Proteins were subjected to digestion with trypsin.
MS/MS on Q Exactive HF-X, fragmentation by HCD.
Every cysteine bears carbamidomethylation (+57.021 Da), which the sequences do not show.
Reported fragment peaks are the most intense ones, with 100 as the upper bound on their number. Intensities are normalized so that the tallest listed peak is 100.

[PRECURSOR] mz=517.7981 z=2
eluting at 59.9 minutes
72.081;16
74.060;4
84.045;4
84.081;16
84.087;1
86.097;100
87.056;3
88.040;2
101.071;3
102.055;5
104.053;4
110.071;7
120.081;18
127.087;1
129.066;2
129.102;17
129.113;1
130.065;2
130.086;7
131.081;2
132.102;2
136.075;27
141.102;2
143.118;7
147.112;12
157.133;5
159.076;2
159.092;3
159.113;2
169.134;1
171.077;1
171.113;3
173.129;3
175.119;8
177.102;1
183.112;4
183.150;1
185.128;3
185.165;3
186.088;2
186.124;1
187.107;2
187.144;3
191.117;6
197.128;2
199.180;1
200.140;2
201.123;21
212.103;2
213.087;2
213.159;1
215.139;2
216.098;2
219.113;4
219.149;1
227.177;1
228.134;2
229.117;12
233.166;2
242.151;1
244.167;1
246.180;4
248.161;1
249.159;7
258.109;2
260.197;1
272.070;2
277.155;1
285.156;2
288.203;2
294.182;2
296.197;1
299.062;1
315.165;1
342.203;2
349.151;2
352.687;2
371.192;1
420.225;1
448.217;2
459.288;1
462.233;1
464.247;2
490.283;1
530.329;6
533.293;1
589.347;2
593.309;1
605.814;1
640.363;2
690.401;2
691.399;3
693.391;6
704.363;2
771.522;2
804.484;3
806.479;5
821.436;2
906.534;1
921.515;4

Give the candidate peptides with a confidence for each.
LDLYANVVK (prob. 99%)

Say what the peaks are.
immonium V: 72.081
immonium K-NH3: 84.081
immonium L/I: 86.097
immonium N: 87.056
immonium D: 88.040
y1-H2O: 129.102
y1-NH3: 130.086
immonium Y: 136.075
y1: 147.112
int AN: 186.088
a2: 201.123
b2: 229.117
y2: 246.180
int LY-CO: 249.159
int LY: 277.155
int ANV: 285.156
b3: 342.203
int YAN: 349.151
int YANV: 448.217
y4: 459.288
int LYAN: 462.233
y5: 530.329
y6: 693.391
y7: 806.479
y8: 921.515

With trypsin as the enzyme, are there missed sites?
The peptide contains none.